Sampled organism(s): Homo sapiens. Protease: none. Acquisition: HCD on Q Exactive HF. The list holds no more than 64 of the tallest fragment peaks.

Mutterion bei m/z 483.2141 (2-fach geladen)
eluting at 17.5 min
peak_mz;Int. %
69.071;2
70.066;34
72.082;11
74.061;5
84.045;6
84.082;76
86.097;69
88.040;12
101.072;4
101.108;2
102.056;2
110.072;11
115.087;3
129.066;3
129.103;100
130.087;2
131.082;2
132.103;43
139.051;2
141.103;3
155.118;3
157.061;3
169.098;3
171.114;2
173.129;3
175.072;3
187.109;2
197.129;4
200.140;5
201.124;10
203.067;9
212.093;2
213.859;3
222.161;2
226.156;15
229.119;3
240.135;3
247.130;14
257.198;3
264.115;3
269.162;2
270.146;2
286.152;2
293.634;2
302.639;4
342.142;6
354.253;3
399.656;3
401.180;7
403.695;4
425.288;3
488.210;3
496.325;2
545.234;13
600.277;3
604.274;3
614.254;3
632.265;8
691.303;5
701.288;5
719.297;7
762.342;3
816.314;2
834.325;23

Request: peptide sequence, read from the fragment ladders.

Taking the precursor at m/z 483.2141 with its charge of 2+, we get a neutral mass of 964.414 Da.

b ions, from the N-terminus, starting at a proton (1.007):
b2 286.152: +285.145 = possibly E + R, or V + W
b3 401.180: +115.028 = D
b4 488.210: +87.030 = S
b5 545.234: +57.024 = G
b6 632.265: +87.031 = S
b7 719.297: +87.032 = S
b8 834.325: +115.028 = D
The whole peptide (MH+ - H2O) lies 113.09 above the last b ion, matching L/I

Partial sequence: [285.145 Da]DSGSSDL. L is written for L/I.

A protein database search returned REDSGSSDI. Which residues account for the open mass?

285.145: RE, 285.144 by calculation
Whole peptide: calculated 964.410 Da, measured 964.414.

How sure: 99%
Assignments:
mz,ion
84.045,Imm-E-H2O
86.097,Imm-L/I
88.040,Imm-D
102.056,Imm-E
132.103,y(1)
229.119,y(2)-H2O
247.130,y(2)
264.115,b(5)-H2O++
286.152,b(2)
401.180,b(3)
488.210,b(4)
545.234,b(5)
604.274,a(6)
614.254,b(6)-H2O
632.265,b(6)
691.303,a(7)
701.288,b(7)-H2O
719.297,b(7)
816.314,b(8)-H2O
834.325,b(8)